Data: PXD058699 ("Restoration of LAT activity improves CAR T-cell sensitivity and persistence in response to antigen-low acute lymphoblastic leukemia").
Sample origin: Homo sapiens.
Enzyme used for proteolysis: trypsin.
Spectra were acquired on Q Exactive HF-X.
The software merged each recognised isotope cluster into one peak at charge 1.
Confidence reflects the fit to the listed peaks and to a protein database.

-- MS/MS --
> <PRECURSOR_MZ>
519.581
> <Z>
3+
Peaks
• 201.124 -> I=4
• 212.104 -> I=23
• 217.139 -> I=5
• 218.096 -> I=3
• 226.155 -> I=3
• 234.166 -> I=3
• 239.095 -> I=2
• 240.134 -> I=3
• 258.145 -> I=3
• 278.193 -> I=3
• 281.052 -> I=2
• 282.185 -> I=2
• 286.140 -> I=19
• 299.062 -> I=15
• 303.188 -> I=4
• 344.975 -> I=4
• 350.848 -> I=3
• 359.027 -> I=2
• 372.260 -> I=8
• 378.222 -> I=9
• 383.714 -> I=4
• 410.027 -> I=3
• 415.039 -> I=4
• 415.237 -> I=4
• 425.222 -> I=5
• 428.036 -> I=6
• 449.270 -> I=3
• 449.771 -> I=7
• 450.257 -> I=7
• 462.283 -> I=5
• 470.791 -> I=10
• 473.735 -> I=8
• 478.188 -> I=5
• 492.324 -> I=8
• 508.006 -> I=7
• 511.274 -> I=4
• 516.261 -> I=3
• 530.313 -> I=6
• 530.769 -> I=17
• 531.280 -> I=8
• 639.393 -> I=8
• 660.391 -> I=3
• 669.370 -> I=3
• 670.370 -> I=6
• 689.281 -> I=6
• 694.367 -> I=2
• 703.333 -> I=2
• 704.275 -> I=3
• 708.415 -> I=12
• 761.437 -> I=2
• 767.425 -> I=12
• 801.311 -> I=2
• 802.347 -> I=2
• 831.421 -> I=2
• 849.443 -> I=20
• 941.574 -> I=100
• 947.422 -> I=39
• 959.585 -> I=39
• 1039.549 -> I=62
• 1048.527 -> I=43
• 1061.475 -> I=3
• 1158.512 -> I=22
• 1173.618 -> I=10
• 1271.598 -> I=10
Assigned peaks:
258.145 a3
286.140 b3
372.260 y3
425.222 y7-H3PO4^2
530.769 y9-H3PO4^2
801.311 internal-PC[Carbamidomethyl]HT[Phospho]PK
849.443 y7-H3PO4
947.422 y7
1061.475 y8
1158.512 y9
1173.618 y10-H3PO4
1271.598 y10
ID: GDILPNPC[Carbamidomethyl]HT[Phospho]PKK - probable, 90%
Mods: carbamidomethylation on C8 and phosphorylation on T10
Theoretical neutral mass: 1555.7218 Da
Cleavages seen: 5 of 12
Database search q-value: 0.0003
Organism: Homo sapiens
Measured neutral mass: 1555.721 Da
Order taken from the database: G1-I3, P7-T10, P11-K13